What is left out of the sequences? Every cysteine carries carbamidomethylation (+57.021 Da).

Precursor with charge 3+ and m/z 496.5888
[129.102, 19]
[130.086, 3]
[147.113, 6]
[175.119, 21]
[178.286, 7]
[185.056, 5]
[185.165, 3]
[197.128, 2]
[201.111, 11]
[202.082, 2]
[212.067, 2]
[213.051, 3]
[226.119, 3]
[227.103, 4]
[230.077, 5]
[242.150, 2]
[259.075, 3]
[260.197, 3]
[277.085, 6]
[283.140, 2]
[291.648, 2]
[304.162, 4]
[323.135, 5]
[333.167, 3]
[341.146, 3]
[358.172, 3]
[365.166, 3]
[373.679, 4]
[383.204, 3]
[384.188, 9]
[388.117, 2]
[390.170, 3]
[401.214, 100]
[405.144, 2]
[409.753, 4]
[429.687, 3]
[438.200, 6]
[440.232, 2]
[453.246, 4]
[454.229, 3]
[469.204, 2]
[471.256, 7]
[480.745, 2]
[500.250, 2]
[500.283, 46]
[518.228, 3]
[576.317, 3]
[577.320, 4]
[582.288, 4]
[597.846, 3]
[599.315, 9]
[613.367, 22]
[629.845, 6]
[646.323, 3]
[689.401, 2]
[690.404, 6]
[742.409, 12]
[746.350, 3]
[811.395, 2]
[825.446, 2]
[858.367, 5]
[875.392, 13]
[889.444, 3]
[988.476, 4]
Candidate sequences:
- DNKLQM(ox)ELVPER [secure]
PTMs: oxidation on M6
Intensity explained: 80%
Cleavages seen: 10 of 11
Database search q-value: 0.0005
Protein's organism: Escherichia coli
Neutral mass: 1486.745 Da
Identified fragments: 175.119 (y1+), 304.162 (y2+), 401.214 (y3+), 201.111 (y3++), 500.283 (y4+), 613.367 (y5+), 742.409 (y6+), 889.444 (y7+), 629.845 (y10++), 230.077 (b2+), 358.172 (b3+), 471.256 (b4+), 599.315 (b5+), 746.350 (b6+), 373.679 (b6++), 875.392 (b7+), 438.200 (b7++), 988.476 (b8+), 383.204 (y3-H2O+), 384.188 (y3-NH3+), 825.446 (y7-CH4SO+), 500.250 (y8-H2O++), 597.846 (y10-CH4SO++), 212.067 (b2-H2O+), 213.051 (b2-NH3+), 341.146 (b3-NH3+), 453.246 (b4-H2O+), 454.229 (b4-NH3+), 582.288 (b5-NH3+), 291.648 (b5-NH3++), 365.166 (b6-NH3++), 811.395 (b7-CH4SO+), 858.367 (b7-NH3+), 429.687 (b7-NH3++), 202.082 (a2+), 197.128 (internal-VP), 227.103 (internal-PE), 242.150 (internal-LQ), 259.075 (internal-M(ox)E-H2O), 277.085 (internal-M(ox)E), 390.170 (internal-M(ox)EL), 405.144 (internal-QM(ox)E), 518.228 (internal-LQM(ox)E)

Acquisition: Species sampled: Escherichia coli. Conditions of this sample: run type: fraction series; strain: K12; material: affinity pull-down eluate from cell lysate; genotype: SPA-tagged rpoB; treatment: anti-FLAG pull-down, bait RpoB; extract: sulfo-SDA crosslinked tryptic peptides, peptide size exclusion fraction; fraction: SEC fraction 11. The peptides come from proteins digested with trypsin. These spectra were measured on Orbitrap Fusion Lumos.